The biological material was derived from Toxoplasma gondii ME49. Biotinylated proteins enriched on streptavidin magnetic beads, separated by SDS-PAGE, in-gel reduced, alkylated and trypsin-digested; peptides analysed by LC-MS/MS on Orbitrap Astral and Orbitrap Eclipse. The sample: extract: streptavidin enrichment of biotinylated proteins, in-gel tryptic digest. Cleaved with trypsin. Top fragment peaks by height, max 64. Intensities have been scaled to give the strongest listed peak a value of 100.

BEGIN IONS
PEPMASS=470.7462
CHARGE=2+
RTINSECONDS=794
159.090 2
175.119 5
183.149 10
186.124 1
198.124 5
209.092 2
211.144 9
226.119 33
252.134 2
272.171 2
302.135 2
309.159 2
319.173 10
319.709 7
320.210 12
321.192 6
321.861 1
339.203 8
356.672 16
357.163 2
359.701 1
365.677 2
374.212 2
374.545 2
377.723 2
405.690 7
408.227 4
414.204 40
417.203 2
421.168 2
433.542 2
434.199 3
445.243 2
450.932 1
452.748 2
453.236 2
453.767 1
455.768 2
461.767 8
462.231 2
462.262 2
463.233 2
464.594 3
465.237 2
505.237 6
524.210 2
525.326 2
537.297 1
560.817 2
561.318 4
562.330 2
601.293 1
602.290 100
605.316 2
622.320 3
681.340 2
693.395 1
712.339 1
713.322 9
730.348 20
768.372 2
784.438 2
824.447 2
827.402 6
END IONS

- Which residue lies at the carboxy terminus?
  That is arginine (R).

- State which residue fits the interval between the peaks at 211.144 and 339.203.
  Observed 128.059, residue mass 128.059, matched to glutamine (Q).

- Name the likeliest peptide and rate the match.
  * LPQPADGSR [99%]

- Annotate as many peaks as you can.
  y1 = 175.12; y3 = 319.17; y4 = 434.20; y5 = 505.24; y6 = 602.29; y7 = 730.35; y7^2 = 365.68; y8 = 827.40; y8^2 = 414.20; b2 = 211.14; b3 = 339.20; b6 = 622.32; y4-NH3^2 = 209.09; y7-H2O = 712.34; y7-NH3 = 713.32; y7-H2O^2 = 356.67; y7-NH3^2 = 357.16; y8-NH3^2 = 405.69; b3-H2O = 321.19; a2 = 183.15; prec-NH3^2 = 462.23; PQ-CO internal = 198.12; PQ internal = 226.12

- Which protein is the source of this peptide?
  Eukaryotic translation initiation factor 3 subunit 7, putative (TGME49_317720, A0A125YUR1), residues 411 to 419.